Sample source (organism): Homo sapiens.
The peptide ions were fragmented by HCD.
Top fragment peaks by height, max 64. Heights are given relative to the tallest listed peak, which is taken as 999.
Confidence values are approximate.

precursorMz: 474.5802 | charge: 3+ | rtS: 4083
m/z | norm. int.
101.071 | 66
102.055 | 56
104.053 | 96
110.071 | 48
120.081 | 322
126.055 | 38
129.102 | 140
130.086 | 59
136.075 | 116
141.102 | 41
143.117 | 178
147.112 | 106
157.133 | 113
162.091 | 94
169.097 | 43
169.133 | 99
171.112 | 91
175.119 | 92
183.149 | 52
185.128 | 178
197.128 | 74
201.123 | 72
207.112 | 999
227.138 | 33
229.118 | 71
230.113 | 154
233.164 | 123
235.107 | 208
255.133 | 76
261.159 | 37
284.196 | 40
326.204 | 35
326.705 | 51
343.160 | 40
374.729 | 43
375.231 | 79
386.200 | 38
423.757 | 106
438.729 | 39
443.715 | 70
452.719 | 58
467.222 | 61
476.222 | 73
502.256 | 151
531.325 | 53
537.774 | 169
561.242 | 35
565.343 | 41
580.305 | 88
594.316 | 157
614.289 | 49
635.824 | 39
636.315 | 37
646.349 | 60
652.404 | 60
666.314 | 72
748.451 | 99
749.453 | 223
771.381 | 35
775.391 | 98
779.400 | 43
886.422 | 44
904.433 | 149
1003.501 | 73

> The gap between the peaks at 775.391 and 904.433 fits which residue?
That is a gap of 129.042, so it matches glutamate (E) (residue mass 129.043).

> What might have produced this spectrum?
SFLAVEEDKQQK
Match probability: 99%

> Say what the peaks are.
* 101.071 = Q immonium
* 102.055 = E immonium
* 120.081 = F immonium
* 129.102 = y1-18
* 130.086 = y1-17
* 143.117 = internal AV-28
* 147.112 = y1
* 157.133 = internal LA-28
* 171.112 = internal AV
* 185.128 = internal LA
* 201.123 = internal VE-28
* 207.112 = a2
* 229.118 = internal VE
* 233.164 = internal FL-28
* 235.107 = b2
* 261.159 = internal FL
* 284.196 = internal LAV
* 386.200 = y3-17
* 443.715 = y7-18^2
* 452.719 = y7^2
* 502.256 = y8^2
* 531.325 = y4
* 537.774 = y9^2
* 594.316 = y10^2
* 646.349 = y5
* 775.391 = y6
* 886.422 = y7-18
* 904.433 = y7
* 1003.501 = y8

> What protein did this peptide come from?
Calcium homeostasis endoplasmic reticulum protein (CHERP, Q8IWX8), residues 248 to 259.